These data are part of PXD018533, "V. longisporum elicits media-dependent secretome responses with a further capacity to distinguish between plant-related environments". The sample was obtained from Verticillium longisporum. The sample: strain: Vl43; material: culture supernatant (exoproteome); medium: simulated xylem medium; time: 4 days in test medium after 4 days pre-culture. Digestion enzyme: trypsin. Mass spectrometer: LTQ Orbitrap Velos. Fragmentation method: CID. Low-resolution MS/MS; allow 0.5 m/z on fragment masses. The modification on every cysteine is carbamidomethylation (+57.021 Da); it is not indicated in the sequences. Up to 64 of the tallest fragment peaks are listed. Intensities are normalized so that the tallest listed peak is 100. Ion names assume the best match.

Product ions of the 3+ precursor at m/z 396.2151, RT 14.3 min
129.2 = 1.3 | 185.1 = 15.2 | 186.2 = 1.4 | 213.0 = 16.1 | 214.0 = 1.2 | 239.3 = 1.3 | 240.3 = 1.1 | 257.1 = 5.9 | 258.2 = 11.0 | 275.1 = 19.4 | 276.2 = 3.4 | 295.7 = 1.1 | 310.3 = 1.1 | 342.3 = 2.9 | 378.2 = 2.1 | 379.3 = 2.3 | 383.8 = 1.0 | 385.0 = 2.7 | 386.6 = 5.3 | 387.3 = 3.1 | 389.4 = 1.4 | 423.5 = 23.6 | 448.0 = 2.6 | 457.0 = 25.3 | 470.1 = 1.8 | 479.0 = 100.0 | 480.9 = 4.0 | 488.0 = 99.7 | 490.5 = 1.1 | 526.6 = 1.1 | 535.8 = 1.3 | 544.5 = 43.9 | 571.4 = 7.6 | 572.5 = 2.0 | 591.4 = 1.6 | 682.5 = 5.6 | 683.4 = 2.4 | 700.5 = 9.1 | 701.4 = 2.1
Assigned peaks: 275.1 y(2) +QK, 423.5 y(7)++, 488.0 y(8)++ +E, 544.5 y(9)++ +I, 213.0 b(2) +VI, 342.3 b(3) +E, 457.0 b(8)++, 257.1 y(2)-H2O, 258.2 y(2)-NH3, 185.1 a(2)
Interpretation: VIEPEKTDQK, confident, 98%
Mods: none; Precursor mass error: -0.5 ppm; Share of listed intensity explained: 60%; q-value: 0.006; Observed mass: 1185.623 Da